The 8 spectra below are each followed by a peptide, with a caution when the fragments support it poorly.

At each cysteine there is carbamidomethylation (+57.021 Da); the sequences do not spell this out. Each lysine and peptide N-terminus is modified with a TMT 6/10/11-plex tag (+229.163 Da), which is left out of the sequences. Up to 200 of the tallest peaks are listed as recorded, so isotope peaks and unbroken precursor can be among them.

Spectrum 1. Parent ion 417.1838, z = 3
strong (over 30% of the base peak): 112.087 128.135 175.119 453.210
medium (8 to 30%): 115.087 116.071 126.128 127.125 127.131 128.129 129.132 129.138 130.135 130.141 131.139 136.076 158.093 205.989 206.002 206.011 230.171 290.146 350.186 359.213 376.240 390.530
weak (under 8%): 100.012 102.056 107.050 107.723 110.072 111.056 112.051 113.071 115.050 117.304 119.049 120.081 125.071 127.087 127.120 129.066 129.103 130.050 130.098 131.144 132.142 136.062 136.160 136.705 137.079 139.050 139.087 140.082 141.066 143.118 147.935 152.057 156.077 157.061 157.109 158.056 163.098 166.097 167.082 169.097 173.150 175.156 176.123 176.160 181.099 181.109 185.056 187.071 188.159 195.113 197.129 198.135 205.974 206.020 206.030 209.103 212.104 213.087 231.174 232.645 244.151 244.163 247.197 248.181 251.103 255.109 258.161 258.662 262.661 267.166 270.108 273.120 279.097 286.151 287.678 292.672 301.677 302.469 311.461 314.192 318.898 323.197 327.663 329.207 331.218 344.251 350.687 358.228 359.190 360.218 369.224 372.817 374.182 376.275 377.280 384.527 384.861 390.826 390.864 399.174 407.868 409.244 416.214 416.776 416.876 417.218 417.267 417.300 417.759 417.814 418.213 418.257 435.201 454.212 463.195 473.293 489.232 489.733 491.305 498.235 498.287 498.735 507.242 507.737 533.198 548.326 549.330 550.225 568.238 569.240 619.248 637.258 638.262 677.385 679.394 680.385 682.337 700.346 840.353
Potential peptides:
1. ERS[Phospho]DYDR | 99%
Fragment annotation:
- 175.119: y1
- 290.146: y2
- 453.210: y3
- 568.238: y4
- 359.213: b1
- 258.161: b2 2+
- 399.174: b4 2+
- 157.109: y1-H2O
- 158.093: y1-NH3
- 273.120: y2-NH3
- 435.201: y3-H2O
- 550.225: y4-H2O
- 637.258: y5-H3PO4
- 498.287: b2-NH3
- 292.672: b3-H3PO4 2+
- 350.186: b4-H3PO4 2+
- 489.232: b6-H3PO4 2+
- 331.218: a1
- 384.527: precursor-H3PO4 3+
- 251.103: internal DY-CO
- 279.097: internal DY
- 102.056: imm E
- 112.087: imm R-NH3
- 136.076: imm Y
- 230.171: intact tag
- 126.128: reporter ion
- 127.120: reporter ion
- 127.125: reporter ion
- 127.131: reporter ion
- 128.129: reporter ion
- 128.135: reporter ion
- 129.132: reporter ion
- 129.138: reporter ion
- 130.135: reporter ion
- 130.141: reporter ion
- 131.139: reporter ion
- 131.144: reporter ion
- 132.142: reporter ion isotope
- 137.079: imm Y isotope
- 176.123: y1 isotope
- 231.174: intact tag isotope
- 258.662: b2 2+ isotope
- 350.687: b4-H3PO4 2+ isotope
- 360.218: b1 isotope
- 384.861: precursor-H3PO4 3+ isotope
- 454.212: y3 isotope
- 489.733: b6-H3PO4 2+ isotope
- 569.240: y4 isotope
- 638.262: y5-H3PO4 isotope

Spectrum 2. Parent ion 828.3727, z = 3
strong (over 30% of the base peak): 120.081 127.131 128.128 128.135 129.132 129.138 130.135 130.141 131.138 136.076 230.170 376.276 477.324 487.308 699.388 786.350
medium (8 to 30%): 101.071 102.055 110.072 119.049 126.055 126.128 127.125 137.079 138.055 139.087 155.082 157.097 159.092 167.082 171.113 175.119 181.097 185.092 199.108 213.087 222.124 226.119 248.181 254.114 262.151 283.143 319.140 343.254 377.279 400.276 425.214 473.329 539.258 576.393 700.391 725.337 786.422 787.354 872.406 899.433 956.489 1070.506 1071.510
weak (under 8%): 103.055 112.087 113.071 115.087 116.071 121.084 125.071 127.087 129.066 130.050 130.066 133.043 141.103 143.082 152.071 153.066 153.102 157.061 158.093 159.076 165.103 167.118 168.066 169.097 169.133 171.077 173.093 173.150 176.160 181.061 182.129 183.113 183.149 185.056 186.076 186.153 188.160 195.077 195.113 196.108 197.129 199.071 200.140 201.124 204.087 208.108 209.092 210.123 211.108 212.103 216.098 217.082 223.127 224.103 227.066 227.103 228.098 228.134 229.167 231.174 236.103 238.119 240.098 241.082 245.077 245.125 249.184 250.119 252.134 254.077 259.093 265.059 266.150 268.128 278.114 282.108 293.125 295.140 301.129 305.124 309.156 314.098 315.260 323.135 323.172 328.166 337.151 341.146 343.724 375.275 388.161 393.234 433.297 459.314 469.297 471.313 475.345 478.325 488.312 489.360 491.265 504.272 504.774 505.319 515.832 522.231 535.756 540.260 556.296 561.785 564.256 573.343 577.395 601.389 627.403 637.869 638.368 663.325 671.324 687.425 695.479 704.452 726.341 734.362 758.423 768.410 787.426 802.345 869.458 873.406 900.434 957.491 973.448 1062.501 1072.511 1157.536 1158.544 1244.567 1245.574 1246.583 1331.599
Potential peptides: no confident match

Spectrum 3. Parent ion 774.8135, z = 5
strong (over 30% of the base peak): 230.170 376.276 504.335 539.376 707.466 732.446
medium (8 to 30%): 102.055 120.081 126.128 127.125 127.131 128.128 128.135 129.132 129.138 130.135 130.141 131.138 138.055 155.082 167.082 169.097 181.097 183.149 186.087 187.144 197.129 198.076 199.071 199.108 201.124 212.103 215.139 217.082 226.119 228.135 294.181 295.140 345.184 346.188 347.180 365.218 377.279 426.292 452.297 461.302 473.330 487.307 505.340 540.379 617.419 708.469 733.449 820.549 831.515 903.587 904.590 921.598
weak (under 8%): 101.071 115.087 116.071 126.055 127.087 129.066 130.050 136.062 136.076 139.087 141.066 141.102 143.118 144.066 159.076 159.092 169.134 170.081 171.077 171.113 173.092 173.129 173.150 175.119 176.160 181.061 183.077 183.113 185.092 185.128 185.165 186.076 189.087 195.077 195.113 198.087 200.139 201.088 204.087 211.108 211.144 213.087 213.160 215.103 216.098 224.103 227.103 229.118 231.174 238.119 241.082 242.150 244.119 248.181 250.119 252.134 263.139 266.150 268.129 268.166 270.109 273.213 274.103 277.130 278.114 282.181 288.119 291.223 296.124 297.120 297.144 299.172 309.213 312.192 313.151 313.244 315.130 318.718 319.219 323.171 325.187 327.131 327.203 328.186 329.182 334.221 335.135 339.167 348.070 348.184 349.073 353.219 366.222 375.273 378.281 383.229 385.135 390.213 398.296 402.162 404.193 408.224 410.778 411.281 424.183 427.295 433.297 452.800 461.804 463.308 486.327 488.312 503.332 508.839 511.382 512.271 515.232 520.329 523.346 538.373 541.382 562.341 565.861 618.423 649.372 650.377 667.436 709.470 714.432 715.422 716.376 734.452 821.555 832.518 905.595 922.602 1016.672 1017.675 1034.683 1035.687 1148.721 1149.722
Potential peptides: no reliable match

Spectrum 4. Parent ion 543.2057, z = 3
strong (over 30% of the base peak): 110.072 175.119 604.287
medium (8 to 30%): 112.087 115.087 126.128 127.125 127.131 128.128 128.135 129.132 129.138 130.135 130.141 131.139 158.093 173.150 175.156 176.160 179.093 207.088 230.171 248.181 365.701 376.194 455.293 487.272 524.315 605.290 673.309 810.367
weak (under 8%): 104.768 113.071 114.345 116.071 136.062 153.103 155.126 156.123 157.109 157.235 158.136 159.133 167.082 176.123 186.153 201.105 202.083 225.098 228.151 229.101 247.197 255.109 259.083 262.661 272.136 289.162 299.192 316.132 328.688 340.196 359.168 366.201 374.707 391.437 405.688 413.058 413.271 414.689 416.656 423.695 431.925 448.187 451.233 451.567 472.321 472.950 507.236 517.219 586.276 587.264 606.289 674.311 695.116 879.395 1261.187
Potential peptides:
1. S[Phospho]RS[Phospho]HS[Phospho]PMSNR | 99%
Fragment annotation:
- 175.119: y1
- 289.162: y2
- 376.194: y3
- 507.236: y4
- 604.287: y5
- 157.109: y1-H2O
- 158.093: y1-NH3
- 272.136: y2-NH3
- 359.168: y3-NH3
- 586.276: y5-H2O
- 587.264: y5-NH3
- 673.309: y6-H3PO4
- 810.367: y7-H3PO4
- 405.688: y7-H3PO4 2+
- 455.293: b2-H3PO4
- 228.151: b2-H3PO4 2+
- 201.105: internal PM-CO
- 202.083: internal SN
- 229.101: internal PM
- 316.132: internal PMS
- 110.072: imm H
- 112.087: imm R-NH3
- 230.171: intact tag
- 126.128: reporter ion
- 127.125: reporter ion
- 127.131: reporter ion
- 128.128: reporter ion
- 128.135: reporter ion
- 129.132: reporter ion
- 129.138: reporter ion
- 130.135: reporter ion
- 130.141: reporter ion
- 131.139: reporter ion
- 176.123: y1 isotope
- 605.290: y5 isotope
- 606.289: y5 2nd isotope
- 674.311: y6-H3PO4 isotope

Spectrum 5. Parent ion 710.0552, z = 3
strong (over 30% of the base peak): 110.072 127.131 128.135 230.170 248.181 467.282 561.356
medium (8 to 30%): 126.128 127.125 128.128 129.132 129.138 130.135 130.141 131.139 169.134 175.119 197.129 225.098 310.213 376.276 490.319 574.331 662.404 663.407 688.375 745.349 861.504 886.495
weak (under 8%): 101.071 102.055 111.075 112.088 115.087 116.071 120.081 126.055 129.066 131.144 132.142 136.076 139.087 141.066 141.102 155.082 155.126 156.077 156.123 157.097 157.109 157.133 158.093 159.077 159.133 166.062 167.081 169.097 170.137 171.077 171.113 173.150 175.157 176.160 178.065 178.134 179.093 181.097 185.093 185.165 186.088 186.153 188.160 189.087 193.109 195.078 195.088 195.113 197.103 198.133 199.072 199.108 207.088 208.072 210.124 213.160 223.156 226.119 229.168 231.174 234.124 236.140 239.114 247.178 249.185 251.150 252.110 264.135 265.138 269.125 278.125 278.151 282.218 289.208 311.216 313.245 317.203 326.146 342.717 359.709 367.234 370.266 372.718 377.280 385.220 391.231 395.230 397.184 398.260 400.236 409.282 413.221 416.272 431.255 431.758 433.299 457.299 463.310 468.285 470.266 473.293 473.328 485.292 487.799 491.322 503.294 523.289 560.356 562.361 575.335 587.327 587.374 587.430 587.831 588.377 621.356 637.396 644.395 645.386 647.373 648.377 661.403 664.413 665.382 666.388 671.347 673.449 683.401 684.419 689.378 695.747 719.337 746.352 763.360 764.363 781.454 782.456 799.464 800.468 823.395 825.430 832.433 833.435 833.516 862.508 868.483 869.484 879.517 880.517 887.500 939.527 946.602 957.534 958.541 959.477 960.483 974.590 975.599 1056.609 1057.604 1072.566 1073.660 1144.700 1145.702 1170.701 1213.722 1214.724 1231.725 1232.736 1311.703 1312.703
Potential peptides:
1. PAS[Phospho]PTPVIVASHTANK | 95%
Fragment annotation:
- 376.276: y1
- 490.319: y2
- 561.356: y3
- 662.404: y4
- 799.464: y5
- 400.236: y5 2+
- 886.495: y6
- 957.534: y7
- 1056.609: y8
- 683.401: y11 2+
- 398.260: b2
- 763.360: b5
- 959.477: b7
- 1072.566: b8
- 473.293: y2-NH3
- 644.395: y4-H2O
- 781.454: y5-H2O
- 391.231: y5-H2O 2+
- 868.483: y6-H2O
- 939.527: y7-H2O
- 470.266: y7-H2O 2+
- 467.282: b3-H3PO4
- 665.382: b5-H3PO4
- 745.349: b5-H2O
- 861.504: b7-H3PO4
- 974.590: b8-H3PO4
- 1073.660: b9-H3PO4
- 1144.700: b10-H3PO4
- 1231.725: b11-H3PO4
- 1311.703: b11-H2O
- 370.266: a2
- 141.066: internal AS-H2O
- 158.093: internal AN-CO
- 159.077: internal AS
- 169.134: internal PV-CO
- 171.113: internal VA
- 181.097: internal PT-H2O
- 185.165: internal VI-CO
- 186.088: internal AN
- 197.103: internal SH-CO
- 197.129: internal PV
- 199.108: internal PT
- 207.088: internal SH-H2O
- 213.160: internal VI
- 225.098: internal SH
- 239.114: internal HT
- 310.213: internal PVI
- 326.146: internal SHT
- 395.230: internal PTPV
- 397.184: internal ASHT
- 409.282: internal PVIV
- 110.072: imm H
- 230.170: intact tag
- 126.128: reporter ion
- 127.125: reporter ion
- 127.131: reporter ion
- 128.128: reporter ion
- 128.135: reporter ion
- 129.132: reporter ion
- 129.138: reporter ion
- 130.135: reporter ion
- 130.141: reporter ion
- 131.139: reporter ion
- 131.144: reporter ion
- 111.075: imm H isotope
- 132.142: reporter ion isotope
- 170.137: internal PV-CO isotope
- 198.133: internal PV isotope
- 231.174: intact tag isotope
- 311.216: internal PVI isotope
- 377.280: y1 isotope
- 468.285: b3-H3PO4 isotope
- 491.322: y2 isotope
- 562.361: y3 isotope
- 663.407: y4 isotope
- 664.413: y4 2nd isotope
- 666.388: b5-H3PO4 isotope
- 746.352: b5-H2O isotope
- 764.363: b5 isotope
- 782.456: y5-H2O isotope
- 800.468: y5 isotope
- 862.508: b7-H3PO4 isotope
- 869.484: y6-H2O isotope
- 887.500: y6 isotope
- 958.541: y7 isotope
- 960.483: b7 isotope
- 975.599: b8-H3PO4 isotope
- 1057.604: y8 isotope
- 1145.702: b10-H3PO4 isotope
- 1232.736: b11-H3PO4 isotope

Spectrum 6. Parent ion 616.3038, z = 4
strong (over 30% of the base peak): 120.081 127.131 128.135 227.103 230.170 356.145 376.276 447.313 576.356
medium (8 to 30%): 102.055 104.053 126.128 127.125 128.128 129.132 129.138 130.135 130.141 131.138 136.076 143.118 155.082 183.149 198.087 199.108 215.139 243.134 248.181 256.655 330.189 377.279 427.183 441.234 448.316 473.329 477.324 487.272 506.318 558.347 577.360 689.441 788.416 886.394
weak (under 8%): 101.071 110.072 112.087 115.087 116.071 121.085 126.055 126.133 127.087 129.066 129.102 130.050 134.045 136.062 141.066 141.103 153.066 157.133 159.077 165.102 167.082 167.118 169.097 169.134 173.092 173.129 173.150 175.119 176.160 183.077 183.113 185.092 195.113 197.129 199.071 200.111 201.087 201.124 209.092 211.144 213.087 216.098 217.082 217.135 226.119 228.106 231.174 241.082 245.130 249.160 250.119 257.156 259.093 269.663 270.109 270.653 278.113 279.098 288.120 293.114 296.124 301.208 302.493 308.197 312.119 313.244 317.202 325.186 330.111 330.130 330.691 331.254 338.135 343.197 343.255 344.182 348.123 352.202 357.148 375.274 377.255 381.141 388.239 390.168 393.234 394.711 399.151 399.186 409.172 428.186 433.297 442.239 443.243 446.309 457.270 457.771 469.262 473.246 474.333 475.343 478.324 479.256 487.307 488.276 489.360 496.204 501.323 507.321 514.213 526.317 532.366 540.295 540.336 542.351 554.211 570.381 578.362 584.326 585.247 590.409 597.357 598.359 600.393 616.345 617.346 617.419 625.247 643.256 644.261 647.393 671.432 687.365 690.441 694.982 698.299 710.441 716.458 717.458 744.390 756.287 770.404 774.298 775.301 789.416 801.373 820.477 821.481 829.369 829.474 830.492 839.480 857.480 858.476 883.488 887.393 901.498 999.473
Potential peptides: not identified

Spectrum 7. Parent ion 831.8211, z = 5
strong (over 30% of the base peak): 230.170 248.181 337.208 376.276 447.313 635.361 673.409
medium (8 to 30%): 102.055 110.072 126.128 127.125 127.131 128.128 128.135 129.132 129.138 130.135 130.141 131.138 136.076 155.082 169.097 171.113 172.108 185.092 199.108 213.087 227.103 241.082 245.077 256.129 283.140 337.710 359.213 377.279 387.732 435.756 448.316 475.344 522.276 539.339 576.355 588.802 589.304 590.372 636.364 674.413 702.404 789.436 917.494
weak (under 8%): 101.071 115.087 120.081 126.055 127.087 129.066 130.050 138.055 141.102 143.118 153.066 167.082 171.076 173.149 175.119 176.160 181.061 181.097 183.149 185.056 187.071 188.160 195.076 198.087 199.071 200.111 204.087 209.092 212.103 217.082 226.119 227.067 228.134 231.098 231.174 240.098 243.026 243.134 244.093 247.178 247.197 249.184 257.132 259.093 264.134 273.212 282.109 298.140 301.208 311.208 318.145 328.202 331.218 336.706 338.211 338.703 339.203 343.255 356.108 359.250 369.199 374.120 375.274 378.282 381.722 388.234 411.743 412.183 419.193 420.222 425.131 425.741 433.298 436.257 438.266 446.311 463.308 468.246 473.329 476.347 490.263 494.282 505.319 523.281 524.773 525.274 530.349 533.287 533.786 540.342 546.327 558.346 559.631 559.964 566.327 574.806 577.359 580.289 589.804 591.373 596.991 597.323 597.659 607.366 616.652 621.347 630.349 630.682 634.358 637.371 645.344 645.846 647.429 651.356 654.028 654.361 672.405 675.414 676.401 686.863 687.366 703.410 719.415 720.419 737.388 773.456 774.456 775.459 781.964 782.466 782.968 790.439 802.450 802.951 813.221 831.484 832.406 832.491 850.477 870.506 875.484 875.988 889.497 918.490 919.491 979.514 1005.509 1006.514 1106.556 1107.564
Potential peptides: unassigned

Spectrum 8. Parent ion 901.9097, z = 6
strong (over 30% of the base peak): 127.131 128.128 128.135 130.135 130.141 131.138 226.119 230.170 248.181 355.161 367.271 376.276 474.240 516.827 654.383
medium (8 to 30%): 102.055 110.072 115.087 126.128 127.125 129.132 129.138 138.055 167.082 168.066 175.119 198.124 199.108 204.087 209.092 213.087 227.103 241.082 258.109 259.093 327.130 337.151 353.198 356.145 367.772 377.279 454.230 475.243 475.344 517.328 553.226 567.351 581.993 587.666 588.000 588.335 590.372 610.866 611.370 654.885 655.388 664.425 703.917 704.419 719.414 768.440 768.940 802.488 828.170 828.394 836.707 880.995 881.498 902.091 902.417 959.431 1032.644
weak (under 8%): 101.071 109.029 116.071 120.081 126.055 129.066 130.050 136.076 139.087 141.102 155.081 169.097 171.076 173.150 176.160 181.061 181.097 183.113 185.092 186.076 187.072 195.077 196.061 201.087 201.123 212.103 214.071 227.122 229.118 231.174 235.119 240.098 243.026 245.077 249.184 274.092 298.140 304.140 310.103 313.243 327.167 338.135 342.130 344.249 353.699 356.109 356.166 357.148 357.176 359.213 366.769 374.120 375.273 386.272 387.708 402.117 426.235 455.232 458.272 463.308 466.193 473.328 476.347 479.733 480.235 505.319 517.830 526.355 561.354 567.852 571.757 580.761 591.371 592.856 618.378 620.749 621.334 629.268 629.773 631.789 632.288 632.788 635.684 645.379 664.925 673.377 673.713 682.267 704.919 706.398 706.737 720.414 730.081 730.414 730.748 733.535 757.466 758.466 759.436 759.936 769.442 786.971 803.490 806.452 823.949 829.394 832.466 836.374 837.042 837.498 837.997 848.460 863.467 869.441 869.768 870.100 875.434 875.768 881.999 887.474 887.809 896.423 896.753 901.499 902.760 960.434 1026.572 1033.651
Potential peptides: unidentified

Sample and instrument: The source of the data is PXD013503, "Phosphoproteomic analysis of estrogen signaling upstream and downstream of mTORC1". Taxon: Homo sapiens. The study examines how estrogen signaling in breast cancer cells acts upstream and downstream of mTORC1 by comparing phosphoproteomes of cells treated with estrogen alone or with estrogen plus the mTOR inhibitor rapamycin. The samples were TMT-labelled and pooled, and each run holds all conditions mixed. The instrument in this experiment was Q Exactive.